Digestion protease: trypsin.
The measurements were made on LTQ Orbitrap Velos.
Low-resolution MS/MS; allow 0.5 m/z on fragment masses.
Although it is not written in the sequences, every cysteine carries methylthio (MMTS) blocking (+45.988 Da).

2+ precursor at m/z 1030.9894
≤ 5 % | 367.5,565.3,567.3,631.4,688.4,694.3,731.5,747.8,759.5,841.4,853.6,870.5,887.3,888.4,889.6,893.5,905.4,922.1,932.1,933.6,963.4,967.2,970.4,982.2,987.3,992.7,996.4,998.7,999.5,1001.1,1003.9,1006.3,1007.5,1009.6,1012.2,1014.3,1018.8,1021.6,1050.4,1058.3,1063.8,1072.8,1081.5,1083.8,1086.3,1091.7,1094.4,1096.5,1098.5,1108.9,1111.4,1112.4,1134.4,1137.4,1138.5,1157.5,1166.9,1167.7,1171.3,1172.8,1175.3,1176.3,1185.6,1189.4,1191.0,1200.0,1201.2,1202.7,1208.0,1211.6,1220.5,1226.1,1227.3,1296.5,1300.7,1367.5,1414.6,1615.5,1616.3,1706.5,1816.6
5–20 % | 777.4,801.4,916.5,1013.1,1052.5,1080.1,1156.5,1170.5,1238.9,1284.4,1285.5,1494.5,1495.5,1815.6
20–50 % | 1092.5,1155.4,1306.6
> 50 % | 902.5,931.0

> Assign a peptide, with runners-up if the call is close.
SIGPPDPIGEQEFEGFDVK, probability 98%

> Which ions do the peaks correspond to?
y17²⁺ 931.0; y16²⁺ 902.5; y13 1494.5; y11 1284.4; y13 13C 1495.5; y11 13C 1285.5; b8 777.4; b17 1815.6; b10 963.4; y5 565.3; y10 1227.3; y7 841.4; b17 13C 1816.6; y9 1098.5; y9-NH3 1081.5; b13 1367.5; y8 970.4; b12 1220.5; y6 694.3; b6 567.3

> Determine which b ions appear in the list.
b6, b8, b10, b12, b13 and b17.

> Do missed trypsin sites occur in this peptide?
Zero.

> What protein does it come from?
Small ribosomal subunit protein uS5m (BEMITA_LOCUS13932, A0A9P0F9Q2), residues 151 to 169.